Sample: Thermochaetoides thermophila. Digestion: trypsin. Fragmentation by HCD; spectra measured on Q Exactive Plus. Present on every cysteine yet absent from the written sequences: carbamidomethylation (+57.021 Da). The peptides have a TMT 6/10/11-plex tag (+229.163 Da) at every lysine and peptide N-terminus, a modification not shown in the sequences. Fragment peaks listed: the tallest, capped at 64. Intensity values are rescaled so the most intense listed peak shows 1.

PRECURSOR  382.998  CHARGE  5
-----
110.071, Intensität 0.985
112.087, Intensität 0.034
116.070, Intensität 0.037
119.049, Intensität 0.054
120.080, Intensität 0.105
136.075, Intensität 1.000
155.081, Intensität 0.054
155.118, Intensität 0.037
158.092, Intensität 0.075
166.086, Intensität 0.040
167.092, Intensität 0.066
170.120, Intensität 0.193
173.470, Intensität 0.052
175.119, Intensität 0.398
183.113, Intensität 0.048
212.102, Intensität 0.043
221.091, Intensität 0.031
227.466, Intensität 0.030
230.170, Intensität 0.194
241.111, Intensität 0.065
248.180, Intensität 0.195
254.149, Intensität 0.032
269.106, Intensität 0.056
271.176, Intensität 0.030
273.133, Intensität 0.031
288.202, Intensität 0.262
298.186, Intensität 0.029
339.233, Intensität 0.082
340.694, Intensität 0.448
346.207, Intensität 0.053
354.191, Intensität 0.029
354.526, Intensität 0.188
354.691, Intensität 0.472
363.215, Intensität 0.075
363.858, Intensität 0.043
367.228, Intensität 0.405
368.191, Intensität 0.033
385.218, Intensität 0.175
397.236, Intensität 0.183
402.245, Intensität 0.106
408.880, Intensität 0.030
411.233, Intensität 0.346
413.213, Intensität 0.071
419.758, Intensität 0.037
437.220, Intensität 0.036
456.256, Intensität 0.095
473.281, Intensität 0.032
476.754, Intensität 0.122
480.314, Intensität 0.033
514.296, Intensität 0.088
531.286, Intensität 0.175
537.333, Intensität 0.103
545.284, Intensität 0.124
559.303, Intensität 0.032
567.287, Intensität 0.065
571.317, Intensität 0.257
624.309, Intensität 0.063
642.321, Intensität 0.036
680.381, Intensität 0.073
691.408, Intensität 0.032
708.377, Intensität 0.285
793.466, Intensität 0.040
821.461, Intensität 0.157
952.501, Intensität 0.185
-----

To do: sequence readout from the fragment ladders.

Neutral precursor mass: 1909.954 Da, from m/z 382.998 at charge 5+.

y ladder (C-terminus first), start = water + proton (19.018):
y1 175.119: +156.101 = R
y2 288.202: +113.083 = L/I
y3 402.245: +114.043 = N
y4 473.281: +71.036 = A
Delta (MH+ - last y): 1437.68 = an unresolved gap

Starting from a proton (1.007), the b series reads from the N-terminus:
b1 367.228: +366.221 = H with the terminal +229.16
b2 514.296: +147.068 = F
b3 571.317: +57.021 = G
b4 708.377: +137.060 = H
b5 821.461: +113.084 = L/I
b6 952.501: +131.040 = M

Joining the ladders at b 952.501 and y 473.281: 486.19 = an unresolved gap

The steps fix HFGHLM[486.19 Da]ANLR, where a mass stands for residues that they leave open. Mass does not tell L from I, so L stands for either.

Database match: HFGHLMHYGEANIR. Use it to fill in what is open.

HYGE accounts for the 486.19 gap (calc. 486.186).
The peptide's calculated mass is 1909.957 Da.

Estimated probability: 0.99
Peak annotations: 175.119 (y(1)), 288.202 (y(2)), 402.245 (y(3)), 473.281 (y(4)), 367.228 (b(1)), 514.296 (b(2)), 571.317 (b(3)), 708.377 (b(4)), 354.691 (b(4)++), 821.461 (b(5)), 411.233 (b(5)++), 952.501 (b(6)), 476.754 (b(6)++), 545.284 (b(7)++), 363.858 (b(7)+++), 437.220 (b(9)+++), 158.092 (y(1)-NH3), 271.176 (y(2)-NH3), 385.218 (y(3)-NH3), 456.256 (y(4)-NH3), 642.321 (y(6)-NH3), 339.233 (a(1)), 680.381 (a(4)), 793.466 (a(5)), 221.091 (YG internal), 241.111 (MH-CO internal), 269.106 (MH internal), 110.071 (imm H), 112.087 (imm R-NH3), 120.080 (imm F), 136.075 (imm Y), 230.170 (cleaved tag)